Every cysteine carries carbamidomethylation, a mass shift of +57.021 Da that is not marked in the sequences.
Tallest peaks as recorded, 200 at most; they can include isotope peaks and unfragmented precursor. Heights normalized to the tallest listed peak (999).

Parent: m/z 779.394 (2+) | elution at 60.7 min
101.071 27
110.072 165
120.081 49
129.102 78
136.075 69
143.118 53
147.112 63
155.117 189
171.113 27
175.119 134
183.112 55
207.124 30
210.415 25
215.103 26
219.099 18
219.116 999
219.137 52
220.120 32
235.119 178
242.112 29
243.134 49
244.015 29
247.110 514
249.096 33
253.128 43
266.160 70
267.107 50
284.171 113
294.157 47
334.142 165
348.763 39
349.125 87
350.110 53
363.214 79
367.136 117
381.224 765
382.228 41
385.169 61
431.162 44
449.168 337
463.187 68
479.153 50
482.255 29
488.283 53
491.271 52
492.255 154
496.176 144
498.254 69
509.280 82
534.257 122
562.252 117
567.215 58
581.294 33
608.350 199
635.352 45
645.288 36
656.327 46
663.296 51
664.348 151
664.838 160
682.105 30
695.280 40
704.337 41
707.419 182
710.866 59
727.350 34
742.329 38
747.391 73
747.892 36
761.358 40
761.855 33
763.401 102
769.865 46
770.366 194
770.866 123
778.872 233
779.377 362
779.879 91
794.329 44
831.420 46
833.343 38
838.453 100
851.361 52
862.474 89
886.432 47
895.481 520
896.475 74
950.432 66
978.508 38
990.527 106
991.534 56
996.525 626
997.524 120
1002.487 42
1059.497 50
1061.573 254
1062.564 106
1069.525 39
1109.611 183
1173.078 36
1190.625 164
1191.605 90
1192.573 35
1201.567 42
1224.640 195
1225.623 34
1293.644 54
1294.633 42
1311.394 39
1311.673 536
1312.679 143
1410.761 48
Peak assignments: imm Q at 101.071 | imm H at 110.072 | y1-18 at 129.102 | y1 at 147.112 | b2-64 at 183.112 | internal PH-28 at 207.124 | a2 at 219.116 | a2 M+1 at 220.120 | internal PH at 235.119 | b2 at 247.110 | y2-18 at 266.160 | y2 at 284.171 | b3 at 334.142 | y3-18 at 363.214 | y3 at 381.224 | y3 M+1 at 382.228 | b4-64 at 385.169 | b4-18 at 431.162 | b4 at 449.168 | y4-18 at 491.271 | y4-17 at 492.255 | b5-64 at 498.254 | y4 at 509.280 | a5 at 534.257 | b5 at 562.252 | y5 at 608.350 | b6-18 at 645.288 | b7-64 at 656.327 | b6 at 663.296 | y6 at 707.419 | precursor-64^2 at 747.391 | precursor-64^2 M+1 at 747.892 | b8-18 at 833.343 | y7 at 838.453 | b8 at 851.361 | b9-64 at 886.432 | y8 at 895.481 | b9 at 950.432 | y9-18 at 978.508 | y9 at 996.525 | y9 M+1 at 997.524 | y10 at 1109.611 | y11 at 1224.640 | y12 at 1311.673 | y12 M+1 at 1312.679
Candidate peptides:
  M(+15.99)VSDLTGMVVQPHK, probability 99%
PTMs: oxidation on M1
Elemental formula: C66H112N18O21S2
Calculated monoisotopic mass: 1556.7691 Da
From protein: 2-isopropylmalate synthase (AXG93_1200s1730, A0A176WL07)
Species: Marchantia polymorpha
Observed mass: 1556.773 Da
Order not shown by the fragments: M1-V2
Another precursor seems to contribute: DNHEAQVQFALER, 2+, precursor 778.88. Ions: y1 at 175.119 | b3 at 367.136 | y4 at 488.283 | b4 at 496.176 | b5 at 567.215 | y5 at 635.352 | y7 at 862.474 | y8 at 990.527 | y9 at 1061.573

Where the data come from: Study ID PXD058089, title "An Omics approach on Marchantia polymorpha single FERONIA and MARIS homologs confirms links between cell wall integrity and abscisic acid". The sample was obtained from Marchantia polymorpha. Sample conditions: run type: fraction series; material: thallus with rhizoids; pooled conditions: Tak-1, Tak-2, Mpfer-1, Mpmri-1; extract: strong cation exchange fractionation; fraction: SCX fraction 7. The digesting enzyme was trypsin. Instrument = Q Exactive Plus; fragmentation = HCD.